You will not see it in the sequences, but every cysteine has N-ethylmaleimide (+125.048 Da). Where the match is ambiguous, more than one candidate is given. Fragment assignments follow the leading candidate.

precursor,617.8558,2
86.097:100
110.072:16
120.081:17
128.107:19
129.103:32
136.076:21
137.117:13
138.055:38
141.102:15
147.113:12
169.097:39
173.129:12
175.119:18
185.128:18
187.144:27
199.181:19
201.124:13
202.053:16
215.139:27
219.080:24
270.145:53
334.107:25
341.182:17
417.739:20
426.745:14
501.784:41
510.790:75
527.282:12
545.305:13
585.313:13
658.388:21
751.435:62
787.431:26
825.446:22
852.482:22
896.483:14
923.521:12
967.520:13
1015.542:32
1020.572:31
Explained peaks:
185.128 → y1 +R(+10.01)
751.435 → y6
852.482 → y7 +T
426.745 → y7^2+
923.521 → y8 +A
1020.572 → y9 +P
510.790 → y9^2+
215.139 → b2 +LT
417.739 → y7-18^2+
501.784 → y9-18^2+
187.144 → a2
141.102 → PA-28 internal
169.097 → PA internal
270.145 → TPA internal
86.097 → imm(L/I)
Peptide call: LTPATPLQIDR(+10.01) (confidence 99%)
Modifications: a heavy SILAC label on R11
Elemental formula: C48[13C]6H93N11[15N]4O17
Mass error: +1.1 ppm
Intensity explained: 54%
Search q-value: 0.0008

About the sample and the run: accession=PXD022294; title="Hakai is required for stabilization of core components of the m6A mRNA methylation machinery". Organism(s): Drosophila melanogaster. Sample details: strain: S2R+; material: cells; silac mix: Hakai knockdown (heavy) vs lacZ control knockdown (light), forward. Peptides were produced with trypsin as the protease. Instrument and fragmentation method: Q Exactive Plus, HCD.